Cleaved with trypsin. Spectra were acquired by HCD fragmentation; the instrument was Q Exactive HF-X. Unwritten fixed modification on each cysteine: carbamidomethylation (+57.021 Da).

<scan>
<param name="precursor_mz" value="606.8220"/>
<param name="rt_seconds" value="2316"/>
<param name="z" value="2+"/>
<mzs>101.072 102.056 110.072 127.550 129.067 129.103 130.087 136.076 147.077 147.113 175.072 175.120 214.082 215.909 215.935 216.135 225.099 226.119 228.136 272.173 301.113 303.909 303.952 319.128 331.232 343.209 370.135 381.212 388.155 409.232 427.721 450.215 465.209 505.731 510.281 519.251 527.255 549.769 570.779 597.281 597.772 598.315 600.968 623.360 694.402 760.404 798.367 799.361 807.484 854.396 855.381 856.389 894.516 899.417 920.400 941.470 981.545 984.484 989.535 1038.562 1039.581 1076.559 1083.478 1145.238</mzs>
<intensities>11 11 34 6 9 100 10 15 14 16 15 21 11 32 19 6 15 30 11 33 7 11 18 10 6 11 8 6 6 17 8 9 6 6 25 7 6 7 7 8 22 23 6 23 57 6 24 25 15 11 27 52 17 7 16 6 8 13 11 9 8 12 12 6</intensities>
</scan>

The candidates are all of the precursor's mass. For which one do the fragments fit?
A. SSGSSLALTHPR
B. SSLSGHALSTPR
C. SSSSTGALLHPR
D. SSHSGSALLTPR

Candidate A.

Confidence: secure
Annotation:
H immonium	110.072
a2	147.077
b2	175.072
y1	175.120
b3-H2O	214.082
y2	272.173
b4-H2O	301.113
b4	319.128
y3	409.232
y4	510.281
b6	519.251
parent-NH3(2+)	598.315
y5	623.360
y6	694.402
y7	807.484
y8	894.516
b10	941.470
y9	981.545
y10	1038.562